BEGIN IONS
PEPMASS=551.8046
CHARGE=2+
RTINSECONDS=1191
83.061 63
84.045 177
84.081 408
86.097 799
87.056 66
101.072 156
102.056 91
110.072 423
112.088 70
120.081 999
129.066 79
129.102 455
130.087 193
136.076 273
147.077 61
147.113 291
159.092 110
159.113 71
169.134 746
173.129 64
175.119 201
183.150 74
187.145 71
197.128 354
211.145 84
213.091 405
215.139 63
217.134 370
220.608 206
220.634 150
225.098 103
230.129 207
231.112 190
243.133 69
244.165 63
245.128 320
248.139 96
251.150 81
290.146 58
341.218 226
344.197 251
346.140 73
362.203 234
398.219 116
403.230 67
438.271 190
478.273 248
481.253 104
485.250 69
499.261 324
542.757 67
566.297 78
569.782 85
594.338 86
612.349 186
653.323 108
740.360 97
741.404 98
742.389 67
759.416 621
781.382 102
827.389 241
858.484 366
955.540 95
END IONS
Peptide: FPVFIHSQK
Match probability: 99%
Mods: none; Error: -2.2 ppm; Matched intensity: 67%; Bonds covered: 7 of 8; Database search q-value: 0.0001; Protein match: Catalase T (CTT1, P06115); Residues: 150-158; Species: Saccharomyces cerevisiae; Order taken from the database: S7-Q8
Fragment ions: y1 at 147.113; y3 at 362.203; y4 at 499.261; y5 at 612.349; y6 at 759.416; y7 at 858.484; y8 at 955.540; y8++ at 478.273; b2 at 245.128; b3 at 344.197; b6 at 741.404; y1-H2O at 129.102; y1-NH3 at 130.087; y4-H2O at 481.253; y5-H2O at 594.338; y6-NH3 at 742.389; a2 at 217.134; internal PV-CO at 169.134; internal PV at 197.128; internal HS at 225.098; internal IH at 251.150; internal FIH at 398.219; internal FIHS at 485.250; immonium Q-NH3 at 84.045; immonium K-NH3 at 84.081; immonium L/I at 86.097; immonium Q at 101.072; immonium H at 110.072; immonium F at 120.081

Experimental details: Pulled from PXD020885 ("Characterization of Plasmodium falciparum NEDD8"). The specimen is from Saccharomyces cerevisiae. The sample: strain: BY4741; material: anti-HA immunoprecipitate of cell lysate; genotype: rub1 deletion expressing HA-tagged yeast Rub1; treatment: anti-HA immunoprecipitation; medium: YPD; extract: in-gel tryptic digest. The proteins underwent trypsin digestion. MS instrument: Q Exactive HF | fragmentation: HCD.